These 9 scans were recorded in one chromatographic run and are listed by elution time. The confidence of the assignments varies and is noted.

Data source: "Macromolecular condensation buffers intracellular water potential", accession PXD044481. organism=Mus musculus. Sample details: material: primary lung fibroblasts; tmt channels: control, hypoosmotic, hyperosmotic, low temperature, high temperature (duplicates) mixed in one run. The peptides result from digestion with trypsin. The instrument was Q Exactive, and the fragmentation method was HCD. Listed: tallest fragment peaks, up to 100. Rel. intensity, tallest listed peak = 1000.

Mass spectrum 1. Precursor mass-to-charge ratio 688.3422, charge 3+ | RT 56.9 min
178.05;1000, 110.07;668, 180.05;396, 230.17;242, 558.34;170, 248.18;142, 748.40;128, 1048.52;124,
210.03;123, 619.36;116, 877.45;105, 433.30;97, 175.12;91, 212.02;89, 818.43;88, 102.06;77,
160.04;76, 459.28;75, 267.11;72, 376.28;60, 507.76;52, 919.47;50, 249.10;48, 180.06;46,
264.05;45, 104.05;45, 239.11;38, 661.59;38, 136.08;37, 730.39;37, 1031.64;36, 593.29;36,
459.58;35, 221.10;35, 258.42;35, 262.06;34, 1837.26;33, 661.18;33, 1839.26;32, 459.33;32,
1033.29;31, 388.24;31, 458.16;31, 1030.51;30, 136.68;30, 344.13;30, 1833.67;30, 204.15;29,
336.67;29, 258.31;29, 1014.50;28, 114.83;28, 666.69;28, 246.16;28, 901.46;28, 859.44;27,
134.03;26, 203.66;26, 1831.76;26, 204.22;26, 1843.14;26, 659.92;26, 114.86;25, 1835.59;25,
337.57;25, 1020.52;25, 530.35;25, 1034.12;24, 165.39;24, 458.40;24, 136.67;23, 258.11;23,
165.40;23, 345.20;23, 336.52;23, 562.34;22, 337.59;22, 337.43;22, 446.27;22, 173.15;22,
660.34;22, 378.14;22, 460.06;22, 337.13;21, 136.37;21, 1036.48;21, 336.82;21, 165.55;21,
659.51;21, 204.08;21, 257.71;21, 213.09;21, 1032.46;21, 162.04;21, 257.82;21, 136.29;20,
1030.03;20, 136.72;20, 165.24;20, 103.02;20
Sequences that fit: {"[TMT6plex]-GTAVMETEHEEGEGK[TMT6plex] as its M+1 isotope": "99%"}
Backbone bonds with an ion: 12 of 14
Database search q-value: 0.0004
Fragment annotation: 102.06 E immonium; 104.05 M immonium; 110.07 H immonium; 230.17 whole tag; 376.28 y1; 388.24 b2; 433.30 y2; 459.28 b3; 507.76 y7++; 530.35 a4; 558.34 b4; 562.34 y3; 593.29 b9++; 619.36 y4; 730.39 y5-H2O; 748.40 y5; 818.43 b6; 859.44 y6-H2O; 877.45 y6; 901.46 b7-H2O; 919.47 b7; 1014.50 y7; 1020.52 a8; 1030.51 b8-H2O; 1048.52 b8

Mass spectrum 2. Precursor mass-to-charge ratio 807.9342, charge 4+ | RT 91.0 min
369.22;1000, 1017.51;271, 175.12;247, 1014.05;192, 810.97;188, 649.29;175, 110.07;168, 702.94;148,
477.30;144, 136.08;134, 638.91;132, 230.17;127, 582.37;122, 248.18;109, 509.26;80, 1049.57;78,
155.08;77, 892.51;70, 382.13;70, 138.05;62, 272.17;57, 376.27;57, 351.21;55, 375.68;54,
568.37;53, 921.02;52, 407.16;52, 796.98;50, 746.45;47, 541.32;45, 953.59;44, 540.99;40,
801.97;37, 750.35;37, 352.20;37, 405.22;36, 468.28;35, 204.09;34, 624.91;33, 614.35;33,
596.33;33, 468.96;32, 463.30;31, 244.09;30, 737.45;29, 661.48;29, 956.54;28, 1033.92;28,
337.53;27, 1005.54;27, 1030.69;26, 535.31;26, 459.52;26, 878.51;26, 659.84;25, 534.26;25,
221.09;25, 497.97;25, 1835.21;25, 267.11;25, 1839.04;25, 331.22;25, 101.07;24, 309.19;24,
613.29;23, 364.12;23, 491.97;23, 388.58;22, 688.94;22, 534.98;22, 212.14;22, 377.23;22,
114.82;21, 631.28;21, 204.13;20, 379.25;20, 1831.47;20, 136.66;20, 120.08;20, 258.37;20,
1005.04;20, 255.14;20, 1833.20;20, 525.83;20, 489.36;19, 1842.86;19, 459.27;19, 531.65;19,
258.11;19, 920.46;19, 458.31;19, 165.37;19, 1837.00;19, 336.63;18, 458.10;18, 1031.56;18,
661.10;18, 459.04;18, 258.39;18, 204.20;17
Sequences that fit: {"[TMT6plex]-THQK[TMT6plex]PIIQSEYGADAIPGIHEDPPR as its M+1 isotope": "99%"}
Backbone bonds with an ion: 22 of 24
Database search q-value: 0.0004
Fragment annotation: 101.07 Q immonium; 110.07 H immonium; 136.08 Y immonium; 155.08 int. PG; 175.12 y1; 221.09 int. YG; 230.17 whole tag; 244.09 int. GAD; 255.14 y2-NH3; 258.11 int. ADA; 267.11 int. HE; 272.17 y2; 331.22 b1; 351.21 y3-H2O; 352.20 y3-NH3; 364.12 int. HED-H2O; 369.22 y3; 375.68 y6++; 382.13 int. HED; 388.58 b6+++; 405.22 int. PGIH; 407.16 int. YGAD; 468.28 b2; 468.96 b8+++; 477.30 b4++; 497.97 b9+++; 509.26 y9++; 525.83 b5++; 534.26 int. PGIHE; 540.99 b10+++; 541.32 b10+++ isotope; 582.37 b6++; 596.33 b3; 613.29 y5; 614.35 b12+++; 638.91 b7++; 649.29 int. PGIHED; 702.94 b8++; 737.45 b9-H2O++; 746.45 b9++; 750.35 y6; 801.97 b10-H2O++; 810.97 b10++; 892.51 b11++; 920.46 y8; 921.02 b12++; 953.59 b4; 956.54 b13++; 1005.04 b14-H2O++; 1005.54 b14-NH3++; 1014.05 b14++; 1017.51 y9; 1049.57 b15++

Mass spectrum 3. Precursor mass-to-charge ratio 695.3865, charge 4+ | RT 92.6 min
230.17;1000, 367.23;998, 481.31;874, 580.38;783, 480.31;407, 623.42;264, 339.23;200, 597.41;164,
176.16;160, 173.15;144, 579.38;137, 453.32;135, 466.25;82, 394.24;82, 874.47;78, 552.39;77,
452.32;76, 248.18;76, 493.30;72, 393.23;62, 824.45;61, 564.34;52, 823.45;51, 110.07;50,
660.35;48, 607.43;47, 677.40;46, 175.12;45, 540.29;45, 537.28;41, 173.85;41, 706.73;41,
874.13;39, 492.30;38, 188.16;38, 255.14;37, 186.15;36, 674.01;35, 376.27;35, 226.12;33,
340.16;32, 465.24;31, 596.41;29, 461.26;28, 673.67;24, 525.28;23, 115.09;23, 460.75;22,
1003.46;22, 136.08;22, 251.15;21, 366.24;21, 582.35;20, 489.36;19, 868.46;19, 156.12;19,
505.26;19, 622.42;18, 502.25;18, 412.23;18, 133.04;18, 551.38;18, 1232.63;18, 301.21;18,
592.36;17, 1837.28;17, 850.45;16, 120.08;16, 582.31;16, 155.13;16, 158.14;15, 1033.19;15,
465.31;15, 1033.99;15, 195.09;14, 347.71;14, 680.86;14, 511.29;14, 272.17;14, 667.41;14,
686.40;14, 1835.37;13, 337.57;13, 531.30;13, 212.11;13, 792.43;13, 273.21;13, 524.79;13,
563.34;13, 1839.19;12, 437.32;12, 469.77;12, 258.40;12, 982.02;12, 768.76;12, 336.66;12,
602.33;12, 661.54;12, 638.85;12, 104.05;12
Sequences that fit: {"[TMT6plex]-ATEALK[TMT6plex]SEEK[TMT6plex]PMDVSAMPR as its M+1 isotope": "70%"}
Fragment annotation: 104.05 M immonium; 175.12 y1; 230.17 whole tag; 255.14 y2-NH3; 272.17 y2; 273.21 a1; 301.21 b1; 531.30 b3; 592.36 b10+++; 602.33 b4; 660.35 y6; 680.86 y10++; 706.73 b13+++; 768.76 b15+++; 792.43 b16+++; 868.46 b18+++; 1003.46 y9

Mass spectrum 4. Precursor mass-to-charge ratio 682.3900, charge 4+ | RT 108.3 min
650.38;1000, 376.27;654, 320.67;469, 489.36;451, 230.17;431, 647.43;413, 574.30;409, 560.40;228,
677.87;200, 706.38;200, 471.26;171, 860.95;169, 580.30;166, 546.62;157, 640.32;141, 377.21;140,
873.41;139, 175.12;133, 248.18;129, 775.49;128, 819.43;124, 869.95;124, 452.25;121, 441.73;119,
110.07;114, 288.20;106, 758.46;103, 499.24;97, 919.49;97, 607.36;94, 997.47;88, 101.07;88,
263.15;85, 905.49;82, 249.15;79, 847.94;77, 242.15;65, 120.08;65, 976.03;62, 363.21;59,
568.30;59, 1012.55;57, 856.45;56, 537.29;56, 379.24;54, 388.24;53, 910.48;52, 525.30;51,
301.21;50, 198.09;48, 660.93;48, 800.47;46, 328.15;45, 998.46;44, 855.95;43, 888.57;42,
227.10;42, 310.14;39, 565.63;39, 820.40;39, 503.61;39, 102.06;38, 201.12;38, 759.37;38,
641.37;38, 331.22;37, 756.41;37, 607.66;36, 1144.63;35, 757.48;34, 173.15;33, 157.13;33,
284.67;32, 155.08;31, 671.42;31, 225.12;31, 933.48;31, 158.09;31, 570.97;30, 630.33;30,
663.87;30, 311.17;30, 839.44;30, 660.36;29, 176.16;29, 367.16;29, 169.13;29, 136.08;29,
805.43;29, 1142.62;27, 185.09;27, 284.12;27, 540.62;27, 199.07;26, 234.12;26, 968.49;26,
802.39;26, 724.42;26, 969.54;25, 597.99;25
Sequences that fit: {"[TMT6plex]-ASHDLEDK[TMT6plex]GPETVLQSAIK[TMT6plex] as its M+1 isotope": "99%"}
Backbone bonds with an ion: 18 of 18
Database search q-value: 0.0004
Fragment annotation: 101.07 Q immonium; 102.06 E immonium; 110.07 H immonium; 155.08 int. GP; 201.12 int. TV; 227.10 int. PE; 230.17 whole tag; 242.15 int. LQ; 263.15 b3++; 284.12 int. GPE; 301.21 b1; 310.14 int. PET-H2O; 320.67 b4++; 328.15 int. PET; 376.27 y1; 377.21 b5++; 379.24 y5-H2O++; 388.24 b2; 441.73 b6++; 452.25 b8+++; 471.26 b9+++; 489.36 y2; 499.24 b7++; 503.61 b10+++; 525.30 b3; 546.62 b11+++; 560.40 y3; 580.30 b12+++; 640.32 b4; 647.43 y4; 677.87 b8++; 706.38 b9++; 757.48 y5-H2O; 758.46 y5-NH3; 775.49 y5; 819.43 b11++; 860.95 b12-H2O++; 869.95 b12++; 888.57 y6; 910.48 b13-H2O++; 919.49 b13++; 976.03 b14++; 997.47 b7

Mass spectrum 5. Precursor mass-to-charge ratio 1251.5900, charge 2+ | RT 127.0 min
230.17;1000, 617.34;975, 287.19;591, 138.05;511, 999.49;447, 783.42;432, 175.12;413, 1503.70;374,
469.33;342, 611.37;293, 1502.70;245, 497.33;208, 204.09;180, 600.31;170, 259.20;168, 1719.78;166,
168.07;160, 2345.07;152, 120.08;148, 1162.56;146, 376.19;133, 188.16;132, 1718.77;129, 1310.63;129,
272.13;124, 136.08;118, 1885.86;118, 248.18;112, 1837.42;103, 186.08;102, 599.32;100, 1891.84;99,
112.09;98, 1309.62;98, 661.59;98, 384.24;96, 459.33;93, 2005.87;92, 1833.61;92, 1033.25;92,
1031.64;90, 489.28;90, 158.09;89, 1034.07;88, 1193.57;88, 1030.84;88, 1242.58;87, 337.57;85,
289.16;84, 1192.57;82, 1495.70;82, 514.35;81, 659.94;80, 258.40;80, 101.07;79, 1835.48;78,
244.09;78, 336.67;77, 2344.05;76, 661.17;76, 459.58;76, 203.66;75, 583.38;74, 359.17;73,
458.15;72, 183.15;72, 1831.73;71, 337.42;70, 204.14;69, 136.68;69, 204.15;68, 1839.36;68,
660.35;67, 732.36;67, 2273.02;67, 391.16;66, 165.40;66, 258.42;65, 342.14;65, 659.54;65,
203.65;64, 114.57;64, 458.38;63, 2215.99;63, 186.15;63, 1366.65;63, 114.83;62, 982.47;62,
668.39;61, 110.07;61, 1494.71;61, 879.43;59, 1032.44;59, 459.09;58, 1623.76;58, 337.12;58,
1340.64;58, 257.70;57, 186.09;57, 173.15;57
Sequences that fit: {"[TMT6plex]-GPLNGDTDYFGQQ[Deamidated]FDQLSNR": "70%", "[TMT6plex]-GPLNGDTDYFGQ[Deamidated]QFDQLSNR": "20%", "[TMT6plex]-GPLNGDTDYFGQQFDQLSNR as its M+1 isotope": "5%"}
Fragment annotation, taking the likeliest candidate: 101.07 Q immonium; 112.09 R-NH3 immonium; 120.08 F immonium; 136.08 Y immonium; 158.09 y1-NH3; 175.12 y1; 186.09 int. GQ; 230.17 whole tag; 244.09 int. DQ; 259.20 a1; 272.13 y2-NH3; 287.19 b1; 289.16 y2; 359.17 y3-NH3; 376.19 y3; 384.24 b2; 391.16 int. FDQ; 469.33 a3; 489.28 y4; 497.33 b3; 583.38 a4; 599.32 y5-H2O; 600.31 y5-NH3; 611.37 b4; 617.34 y5; 668.39 b5; 732.36 y6; 783.42 b6; 879.43 y7; 982.47 b8-NH3; 999.49 b8; 1162.56 b9; 1242.58 parent-H2O++; 1309.62 b10; 1310.63 b10 isotope; 1366.65 b11; 1494.71 b12; 1495.70 b12 isotope; 1623.76 b13; 2005.87 y17; 2215.99 y19

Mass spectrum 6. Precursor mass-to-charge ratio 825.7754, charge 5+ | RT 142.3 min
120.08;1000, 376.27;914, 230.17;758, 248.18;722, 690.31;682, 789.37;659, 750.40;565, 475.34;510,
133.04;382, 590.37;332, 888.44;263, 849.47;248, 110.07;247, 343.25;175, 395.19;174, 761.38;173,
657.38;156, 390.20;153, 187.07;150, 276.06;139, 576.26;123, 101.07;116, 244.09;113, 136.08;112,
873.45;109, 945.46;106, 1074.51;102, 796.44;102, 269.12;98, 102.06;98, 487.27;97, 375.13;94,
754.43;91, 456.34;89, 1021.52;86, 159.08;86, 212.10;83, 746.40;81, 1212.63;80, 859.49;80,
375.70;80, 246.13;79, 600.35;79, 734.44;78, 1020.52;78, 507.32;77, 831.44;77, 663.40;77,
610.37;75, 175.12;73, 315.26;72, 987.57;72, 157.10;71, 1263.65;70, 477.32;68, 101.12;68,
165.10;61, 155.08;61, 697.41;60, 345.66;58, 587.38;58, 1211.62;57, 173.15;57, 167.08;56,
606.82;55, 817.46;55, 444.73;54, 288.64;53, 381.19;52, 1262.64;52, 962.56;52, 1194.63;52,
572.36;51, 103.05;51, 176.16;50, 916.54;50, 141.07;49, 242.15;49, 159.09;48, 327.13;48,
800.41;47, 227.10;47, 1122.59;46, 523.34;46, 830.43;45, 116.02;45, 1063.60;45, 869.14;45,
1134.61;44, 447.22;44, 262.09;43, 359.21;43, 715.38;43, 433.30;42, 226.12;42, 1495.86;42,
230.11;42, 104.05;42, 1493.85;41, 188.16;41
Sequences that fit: {"[TMT6plex]-C[Carbamidomethyl]GENVVGEGTGC[Carbamidomethyl]TAMDQVFHVDC[Carbamidomethyl]FTC[Carbamidomethyl]IVC[Carbamidomethyl]DVK[TMT6plex] as its M+2 isotope": "85%"}
Backbone bonds with an ion: 15 of 31
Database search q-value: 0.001
Fragment annotation: 101.07 Q immonium; 102.06 E immonium; 104.05 M immonium; 110.07 H immonium; 120.08 F immonium; 133.04 C(cam) immonium; 141.07 int. GT-H2O; 157.10 int. VG; 159.08 int. GT; 187.07 int. GE; 230.17 whole tag; 244.09 int. EN; 262.09 int. C[Carbamidomethyl]T; 276.06 int. DC[Carbamidomethyl]; 375.13 int. MDQ; 375.70 y4++; 376.27 y1; 390.20 b1; 447.22 b2; 475.34 y2; 572.36 y3-H2O; 576.26 b3; 590.37 y3; 690.31 b4; 750.40 y4; 761.38 a5; 789.37 b5; 849.47 y5; 888.44 b6; 945.46 b7; 962.56 y6; 1074.51 b8; 1122.59 y7

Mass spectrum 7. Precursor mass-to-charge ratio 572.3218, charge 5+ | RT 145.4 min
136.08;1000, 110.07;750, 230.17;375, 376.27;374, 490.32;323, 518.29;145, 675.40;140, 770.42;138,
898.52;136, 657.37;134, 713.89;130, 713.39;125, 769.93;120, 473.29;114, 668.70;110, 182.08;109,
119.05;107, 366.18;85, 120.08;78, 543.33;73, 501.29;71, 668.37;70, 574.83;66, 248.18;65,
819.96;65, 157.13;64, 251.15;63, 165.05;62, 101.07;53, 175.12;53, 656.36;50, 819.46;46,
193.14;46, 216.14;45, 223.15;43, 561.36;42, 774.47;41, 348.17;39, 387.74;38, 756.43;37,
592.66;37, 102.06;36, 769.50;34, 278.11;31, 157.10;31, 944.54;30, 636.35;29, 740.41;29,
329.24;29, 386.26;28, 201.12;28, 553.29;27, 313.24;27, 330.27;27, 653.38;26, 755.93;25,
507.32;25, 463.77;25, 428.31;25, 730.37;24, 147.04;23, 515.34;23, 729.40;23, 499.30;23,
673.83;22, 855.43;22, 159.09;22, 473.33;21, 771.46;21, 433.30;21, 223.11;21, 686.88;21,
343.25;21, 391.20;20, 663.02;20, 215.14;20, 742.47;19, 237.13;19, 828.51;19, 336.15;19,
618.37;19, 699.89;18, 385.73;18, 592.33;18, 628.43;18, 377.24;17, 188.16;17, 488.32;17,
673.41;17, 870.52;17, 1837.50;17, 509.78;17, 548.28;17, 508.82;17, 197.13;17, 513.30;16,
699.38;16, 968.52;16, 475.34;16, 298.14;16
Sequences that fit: {"[TMT6plex]-VVDNLQHLYNLVHLDLSYNK[TMT6plex] as its M+2 isotope": "99%"}
Backbone bonds with an ion: 18 of 19
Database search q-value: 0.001
Fragment annotation: 101.07 Q immonium; 110.07 H immonium; 136.08 Y immonium; 201.12 int. LS; 223.15 int. HL-CO; 230.17 whole tag; 237.13 int. VH; 251.15 int. HL; 278.11 int. YN; 329.24 b1; 366.18 int. HLD; 376.27 y1; 391.20 int. LYN; 428.31 b2; 473.29 y2-NH3; 490.32 y2; 509.78 b7-NH3++; 518.29 b7++; 543.33 b3; 574.83 b8++; 592.33 b13+++; 592.66 b13+++ isotope; 636.35 y3-NH3; 653.38 y3; 656.36 b9++; 657.37 b4; 668.37 b15+++; 668.70 b15+++ isotope; 713.39 b10++; 713.89 b10++ isotope; 740.41 y4; 769.93 b11++; 770.42 b11++ isotope; 819.46 b12++; 819.96 b12++ isotope; 870.52 a6; 898.52 b6; 944.54 b14++; 968.52 y6

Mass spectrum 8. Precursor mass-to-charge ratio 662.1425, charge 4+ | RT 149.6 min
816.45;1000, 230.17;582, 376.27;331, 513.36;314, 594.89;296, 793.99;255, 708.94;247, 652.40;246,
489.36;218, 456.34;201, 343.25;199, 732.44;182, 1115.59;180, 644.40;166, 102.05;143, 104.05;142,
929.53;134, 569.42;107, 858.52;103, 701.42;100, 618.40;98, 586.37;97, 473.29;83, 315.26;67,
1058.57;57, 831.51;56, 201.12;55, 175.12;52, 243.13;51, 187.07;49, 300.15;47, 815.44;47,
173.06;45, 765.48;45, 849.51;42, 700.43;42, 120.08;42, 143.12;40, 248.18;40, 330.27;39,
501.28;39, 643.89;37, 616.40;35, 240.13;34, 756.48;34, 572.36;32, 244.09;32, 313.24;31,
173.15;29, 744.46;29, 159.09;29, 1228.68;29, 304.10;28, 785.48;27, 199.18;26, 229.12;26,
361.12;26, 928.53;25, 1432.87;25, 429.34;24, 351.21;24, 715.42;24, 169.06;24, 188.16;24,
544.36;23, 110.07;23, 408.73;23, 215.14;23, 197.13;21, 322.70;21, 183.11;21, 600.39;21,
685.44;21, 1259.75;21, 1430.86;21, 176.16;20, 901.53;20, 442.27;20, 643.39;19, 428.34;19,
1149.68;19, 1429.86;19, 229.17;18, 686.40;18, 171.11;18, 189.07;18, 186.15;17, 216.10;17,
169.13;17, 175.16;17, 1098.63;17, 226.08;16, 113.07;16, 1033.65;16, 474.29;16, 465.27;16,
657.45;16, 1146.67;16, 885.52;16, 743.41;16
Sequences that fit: {"[TMT6plex]-LLGMGDIEGLIDK[TMT6plex]VNELK[TMT6plex] as its M+1 isotope": "99%"}
Backbone bonds with an ion: 17 of 17
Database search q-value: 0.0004
Fragment annotation: 102.05 E immonium; 104.05 M immonium; 143.12 int. LG-CO; 169.06 int. EG-H2O; 171.11 int. LG; 173.06 int. GD; 187.07 int. EG; 189.07 int. GM; 201.12 int. DI-CO; 215.14 int. IE-CO; 216.10 int. NE-CO; 226.08 int. NE-H2O; 229.12 int. DI; 230.17 whole tag; 243.13 int. IE; 244.09 int. NE; 300.15 int. IEG; 304.10 int. MGD; 315.26 a1; 343.25 b1; 361.12 int. GMGD; 376.27 y1; 428.34 a2; 456.34 b2; 473.29 int. DK[TMT6plex]; 489.36 y2; 513.36 b3; 572.36 int. DK[TMT6plex]V; 586.37 y6-NH3++; 594.89 y6++; 600.39 y3-H2O; 616.40 a4; 618.40 y3; 643.39 y7-H2O++; 643.89 y7-NH3++; 644.40 b4; 652.40 y7++; 685.44 int. IDK[TMT6plex]V; 686.40 int. DK[TMT6plex]VN; 700.43 y8-NH3++; 701.42 b5; 708.94 y8++; 715.42 y4-NH3; 732.44 y4; 756.48 y9-H2O++; 765.48 y9++; 785.48 y10-NH3++; 793.99 y10++; 816.45 b6; 831.51 y5; 849.51 y11-H2O++; 858.52 y11++; 901.53 a7; 929.53 b7; 1058.57 b8; 1115.59 b9; 1228.68 b10

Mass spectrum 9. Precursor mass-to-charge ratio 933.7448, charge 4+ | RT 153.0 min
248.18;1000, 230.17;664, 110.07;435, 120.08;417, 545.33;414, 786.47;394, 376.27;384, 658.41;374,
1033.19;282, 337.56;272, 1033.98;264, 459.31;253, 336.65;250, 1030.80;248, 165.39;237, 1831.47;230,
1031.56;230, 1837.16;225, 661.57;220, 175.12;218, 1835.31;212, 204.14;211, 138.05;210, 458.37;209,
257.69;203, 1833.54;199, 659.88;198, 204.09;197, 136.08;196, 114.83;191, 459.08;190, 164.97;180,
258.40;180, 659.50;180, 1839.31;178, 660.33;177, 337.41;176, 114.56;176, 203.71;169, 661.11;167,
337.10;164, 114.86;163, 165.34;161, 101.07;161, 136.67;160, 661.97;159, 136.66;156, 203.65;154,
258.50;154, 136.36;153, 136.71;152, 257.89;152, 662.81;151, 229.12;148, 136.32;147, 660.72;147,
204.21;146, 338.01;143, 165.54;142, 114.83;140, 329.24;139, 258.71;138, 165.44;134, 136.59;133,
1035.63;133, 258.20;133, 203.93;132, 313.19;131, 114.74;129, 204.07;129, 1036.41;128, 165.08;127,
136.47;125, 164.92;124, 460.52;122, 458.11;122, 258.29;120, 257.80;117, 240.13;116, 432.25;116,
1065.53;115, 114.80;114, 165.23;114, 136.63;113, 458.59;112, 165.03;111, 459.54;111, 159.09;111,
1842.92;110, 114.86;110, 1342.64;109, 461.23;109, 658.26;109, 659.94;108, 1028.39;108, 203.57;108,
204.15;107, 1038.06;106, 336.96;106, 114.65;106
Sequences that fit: {"[TMT6plex]-MALIQLGSVEEAIQALIELHNHDLGEN[Deamidated]HHLR as its M+1 isotope": "25%", "[TMT6plex]-MALIQLGSVEEAIQALIELHN[Deamidated]HDLGENHHLR as its M+1 isotope": "25%"}
Fragment annotation, taking the likeliest candidate: 101.07 Q immonium; 110.07 H immonium; 175.12 y1; 230.17 whole tag; 432.25 b2; 545.33 b3; 658.41 b4; 662.81 y11-H2O++; 786.47 b5; 1065.53 y18-NH3++